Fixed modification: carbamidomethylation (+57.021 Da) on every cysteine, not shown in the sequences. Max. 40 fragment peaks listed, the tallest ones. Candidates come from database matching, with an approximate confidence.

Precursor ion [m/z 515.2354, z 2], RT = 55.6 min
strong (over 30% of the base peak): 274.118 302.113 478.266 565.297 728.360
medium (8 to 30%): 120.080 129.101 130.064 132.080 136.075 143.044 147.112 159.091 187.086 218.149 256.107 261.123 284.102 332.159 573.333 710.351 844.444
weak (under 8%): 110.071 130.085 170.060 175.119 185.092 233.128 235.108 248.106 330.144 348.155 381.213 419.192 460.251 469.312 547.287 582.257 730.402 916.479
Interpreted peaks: y1-18 = 129.101, y1-17 = 130.085, immonium Y = 136.075, y1 = 147.112, immonium W = 159.091, int(SP) = 185.092, y2 = 218.149, int(PY-28) = 233.128, int(YA) = 235.108, int(PY) = 261.123, a2 = 274.118, b2-18 = 284.102, b2 = 302.113, int(YSP-18) = 330.144, int(PYA) = 332.159, int(YSP) = 348.155, y3 = 381.213, int(SPYA) = 419.192, y4 = 478.266, y5-18 = 547.287, y5 = 565.297, y6-18 = 710.351, y6 = 728.360
Call: DWYSPYAK - secure
Formula: C50H64N10O14; Theoretical neutral mass: 1028.4603 Da; Share of listed intensity explained: 74%; Bonds covered: 6 of 7; Protein: Inactive phospholipase D5 (PLD5, Q8N7P1); Protein positions: 493-500; Measured neutral mass: 1028.456 Da

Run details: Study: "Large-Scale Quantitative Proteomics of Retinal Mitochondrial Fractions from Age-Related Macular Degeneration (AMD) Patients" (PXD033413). The material is from Homo sapiens. Sample conditions: material: retinal pigment epithelium, organelle-enriched fraction; clinical group: no AMD (Minnesota Grading System stage 1). Protease: trypsin. Measured on Orbitrap Fusion Lumos.